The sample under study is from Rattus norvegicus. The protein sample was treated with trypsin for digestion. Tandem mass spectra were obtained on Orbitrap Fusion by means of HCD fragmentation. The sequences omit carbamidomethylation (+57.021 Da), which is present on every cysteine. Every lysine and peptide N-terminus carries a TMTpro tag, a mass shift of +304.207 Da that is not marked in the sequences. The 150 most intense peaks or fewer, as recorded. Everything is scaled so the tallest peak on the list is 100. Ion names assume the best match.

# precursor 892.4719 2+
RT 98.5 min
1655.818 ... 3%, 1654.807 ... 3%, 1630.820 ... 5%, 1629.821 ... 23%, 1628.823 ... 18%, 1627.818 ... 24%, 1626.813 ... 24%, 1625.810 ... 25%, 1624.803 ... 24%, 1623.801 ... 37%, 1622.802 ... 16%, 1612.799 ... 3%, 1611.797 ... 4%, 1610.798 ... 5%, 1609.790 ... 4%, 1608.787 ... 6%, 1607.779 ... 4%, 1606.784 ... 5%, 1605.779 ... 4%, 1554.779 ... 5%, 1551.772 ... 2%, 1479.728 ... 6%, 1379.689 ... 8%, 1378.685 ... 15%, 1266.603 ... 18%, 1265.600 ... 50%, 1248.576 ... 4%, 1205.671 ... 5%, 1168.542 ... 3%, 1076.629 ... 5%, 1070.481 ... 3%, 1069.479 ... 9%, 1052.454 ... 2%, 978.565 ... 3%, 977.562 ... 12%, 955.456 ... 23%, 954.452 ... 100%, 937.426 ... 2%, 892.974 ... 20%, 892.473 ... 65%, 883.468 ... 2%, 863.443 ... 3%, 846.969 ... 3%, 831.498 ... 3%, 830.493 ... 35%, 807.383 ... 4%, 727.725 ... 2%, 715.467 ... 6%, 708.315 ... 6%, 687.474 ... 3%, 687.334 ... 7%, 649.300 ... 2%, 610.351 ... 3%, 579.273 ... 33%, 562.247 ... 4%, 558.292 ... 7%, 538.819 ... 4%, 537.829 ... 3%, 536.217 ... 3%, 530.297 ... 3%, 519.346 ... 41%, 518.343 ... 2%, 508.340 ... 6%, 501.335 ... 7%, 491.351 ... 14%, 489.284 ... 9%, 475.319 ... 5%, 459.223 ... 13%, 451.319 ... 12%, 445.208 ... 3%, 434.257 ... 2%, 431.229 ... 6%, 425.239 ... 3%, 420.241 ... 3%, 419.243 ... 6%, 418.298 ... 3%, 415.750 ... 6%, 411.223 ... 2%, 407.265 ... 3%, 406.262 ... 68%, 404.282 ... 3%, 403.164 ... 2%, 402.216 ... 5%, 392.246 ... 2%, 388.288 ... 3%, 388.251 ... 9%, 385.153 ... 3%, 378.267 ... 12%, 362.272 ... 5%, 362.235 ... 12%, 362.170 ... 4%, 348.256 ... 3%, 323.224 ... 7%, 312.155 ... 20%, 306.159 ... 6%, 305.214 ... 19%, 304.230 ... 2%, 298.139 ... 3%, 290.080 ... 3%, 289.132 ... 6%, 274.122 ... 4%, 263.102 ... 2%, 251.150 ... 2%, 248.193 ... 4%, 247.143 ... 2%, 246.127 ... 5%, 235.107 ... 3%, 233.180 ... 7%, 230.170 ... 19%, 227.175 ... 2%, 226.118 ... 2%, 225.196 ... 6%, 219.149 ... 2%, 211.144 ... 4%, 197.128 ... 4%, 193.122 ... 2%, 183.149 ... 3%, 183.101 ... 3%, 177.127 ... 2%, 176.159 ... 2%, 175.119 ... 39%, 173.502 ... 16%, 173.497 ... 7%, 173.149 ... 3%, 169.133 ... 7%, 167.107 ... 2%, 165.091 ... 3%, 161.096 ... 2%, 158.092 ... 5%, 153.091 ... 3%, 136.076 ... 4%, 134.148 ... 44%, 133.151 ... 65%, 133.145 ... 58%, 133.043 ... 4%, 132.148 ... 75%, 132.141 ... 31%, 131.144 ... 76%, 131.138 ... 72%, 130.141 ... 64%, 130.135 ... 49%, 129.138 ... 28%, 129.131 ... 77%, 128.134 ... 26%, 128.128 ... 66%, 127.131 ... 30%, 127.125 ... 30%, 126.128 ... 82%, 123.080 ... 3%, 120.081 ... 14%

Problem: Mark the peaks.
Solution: 120.081: immonium F | 126.128: tag reporter | 127.125: tag reporter | 127.131: tag reporter | 128.128: tag reporter | 128.134: tag reporter | 129.131: tag reporter | 129.138: tag reporter | 130.135: tag reporter | 130.141: tag reporter | 131.138: tag reporter | 131.144: tag reporter | 132.141: tag reporter | 132.148: tag reporter | 133.043: immonium C(cam) | 133.145: tag reporter | 133.151: tag reporter | 134.148: tag reporter | 158.092: y1-NH3 | 169.133: internal PV-CO | 175.119: y1 | 183.149: internal LP-CO | 197.128: internal PV | 211.144: internal LP | 219.149: internal FV-CO | 235.107: internal DF-CO | 246.127: internal CL-CO | 247.143: internal FV | 263.102: internal DF | 274.122: internal CL | 289.132: y2-NH3 | 290.080: internal EC | 305.214: intact tag | 306.159: y2 | 312.155: internal PVD | 362.170: internal VDF | 378.267: a1 | 385.153: internal ECL-H2O | 402.216: y3-NH3 | 403.164: internal ECL | 406.262: b1 | 407.265: b1 iso1 | 419.243: y3 | 425.239: internal LPVD | 459.223: internal PVDF | 491.351: a2 | 501.335: b2-H2O | 519.346: b2 | 536.217: internal FVEC | 558.292: internal PVDFV | 562.247: y4-NH3 | 579.273: y4 | 687.334: internal PVDFVE | 687.474: a4 | 708.315: y5 | 715.467: b4 | 807.383: y6 | 830.493: b5 | 831.498: b5 iso1 | 883.468: p-H2O^2 | 892.473: p^2 | 892.974: p^2 iso1 | 937.426: y7-NH3 | 954.452: y7 | 955.456: y7 iso1 | 977.562: b6 | 978.565: b6 iso1 | 1052.454: y8-NH3 | 1069.479: y8 | 1070.481: y8 iso1 | 1076.629: b7 | 1168.542: y9 | 1205.671: b8 | 1248.576: y10-NH3 | 1265.600: y10 | 1266.603: y10 iso1 | 1378.685: y11 | 1379.689: y11 iso1

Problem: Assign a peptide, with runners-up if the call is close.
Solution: TLPVDFVECLMR
Confidence: 0.99
Competing matches: none

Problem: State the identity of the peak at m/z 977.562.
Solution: For m/z 977.562, the assignment is b6: the first 6 residues (TLPVDF), charge 1+.

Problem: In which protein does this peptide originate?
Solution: Formin-like 2 (Fmnl2, A0ABK0LBX3), residues 733 to 744; the same sequence is also encoded elsewhere (other genes: 3).

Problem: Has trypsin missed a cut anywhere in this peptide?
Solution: No missed cleavages.

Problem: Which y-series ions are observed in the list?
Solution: y1, y2, y3, y4, y5, y6, y7, y8, y9, y10 and y11.